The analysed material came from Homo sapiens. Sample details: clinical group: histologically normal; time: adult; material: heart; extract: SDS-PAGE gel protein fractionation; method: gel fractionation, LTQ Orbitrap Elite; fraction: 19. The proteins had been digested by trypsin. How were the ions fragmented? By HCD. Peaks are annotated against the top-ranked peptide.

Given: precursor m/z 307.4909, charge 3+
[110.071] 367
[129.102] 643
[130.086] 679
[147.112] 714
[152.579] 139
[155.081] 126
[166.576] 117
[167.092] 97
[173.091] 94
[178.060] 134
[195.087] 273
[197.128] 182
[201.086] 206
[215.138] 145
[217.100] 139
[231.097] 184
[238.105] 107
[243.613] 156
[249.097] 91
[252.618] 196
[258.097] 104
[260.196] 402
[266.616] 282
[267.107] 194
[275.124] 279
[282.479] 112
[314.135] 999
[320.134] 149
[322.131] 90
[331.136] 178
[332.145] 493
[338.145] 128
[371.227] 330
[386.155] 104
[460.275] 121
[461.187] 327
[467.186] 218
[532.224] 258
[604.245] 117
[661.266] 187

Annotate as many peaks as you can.
110.071,imm(H)
129.102,y1-H2O
130.086,y1-NH3
147.112,y1
166.576,b3++
167.092,a2
173.091,int. EA-CO
195.087,b2
201.086,int. EA
231.097,b4++
249.097,int. HE-H2O
260.196,y2
266.616,b5++
267.107,int. HE
275.124,int. HH
314.135,b3-H2O
320.134,int. HEA-H2O
322.131,b6-H2O++
331.136,b6++
332.145,b3
338.145,int. HEA
371.227,y3-H2O
460.275,y4
461.187,b4
467.186,int. HEAE
532.224,b5
661.266,b6

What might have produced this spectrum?
  GHHEAEIK [99%]

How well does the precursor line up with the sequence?
Taking 307.4910 as the calculated m/z, the error equals -0.3 ppm.

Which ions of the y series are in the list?
y1, y2 and y4.

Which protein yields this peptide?
Myoglobin (MB, P02144), residues 81 to 88.

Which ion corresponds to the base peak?
The annotation at m/z 314.135 is b3-H2O, which stands for the first 3 residues (GHH), charge 1+ after loss of water.